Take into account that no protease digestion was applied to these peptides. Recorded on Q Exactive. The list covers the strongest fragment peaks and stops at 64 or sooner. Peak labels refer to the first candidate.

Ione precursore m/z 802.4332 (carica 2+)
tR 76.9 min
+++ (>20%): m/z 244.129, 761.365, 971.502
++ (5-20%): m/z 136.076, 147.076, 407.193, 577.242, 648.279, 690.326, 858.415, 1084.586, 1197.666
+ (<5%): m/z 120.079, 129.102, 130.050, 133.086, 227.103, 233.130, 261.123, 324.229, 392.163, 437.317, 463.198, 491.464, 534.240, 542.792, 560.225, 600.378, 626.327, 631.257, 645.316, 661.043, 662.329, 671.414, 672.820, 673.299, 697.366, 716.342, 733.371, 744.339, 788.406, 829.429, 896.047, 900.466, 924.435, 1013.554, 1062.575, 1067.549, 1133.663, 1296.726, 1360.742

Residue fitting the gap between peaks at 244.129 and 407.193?
The separation is 163.064, consistent with tyrosine (Y) at residue mass 163.063.

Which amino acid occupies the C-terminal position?
Glutamine (Q).

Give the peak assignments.
147.076 y1, 244.129 y2, 407.193 y3, 463.198 b4, 534.240 b5, 648.279 b6, 761.365 b7, 858.415 b8, 971.502 b9, 1084.586 b10, 1197.666 b11, 1360.742 b12, 130.050 y1-NH3, 227.103 y2-NH3, 631.257 b6-NH3, 697.366 b7-CH4SO, 744.339 b7-NH3, 1067.549 b10-NH3, 1296.726 b12-CH4SO, 733.371 a7, 233.130 internal YP-CO, 261.123 internal YP, 324.229 internal IPL, 392.163 internal PFM(ox), 577.242 internal PFM(ox)AN, 600.378 internal PLLLY, 690.326 internal PFM(ox)ANI, 120.079 immonium F, 136.076 immonium Y

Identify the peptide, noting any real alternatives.
APFM(ox)ANIPLLLYPQ, probability 99%

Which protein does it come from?
Prosaposin (PSAP, P07602), residues 169 to 182.

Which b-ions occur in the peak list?
b4, b5, b6, b7, b8, b9, b10, b11 and b12.

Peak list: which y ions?
y1, y2 and y3.

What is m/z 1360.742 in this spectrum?
That peak, m/z 1360.742, is b12: the first 12 residues (APFMANIPLLLY), charge 1+.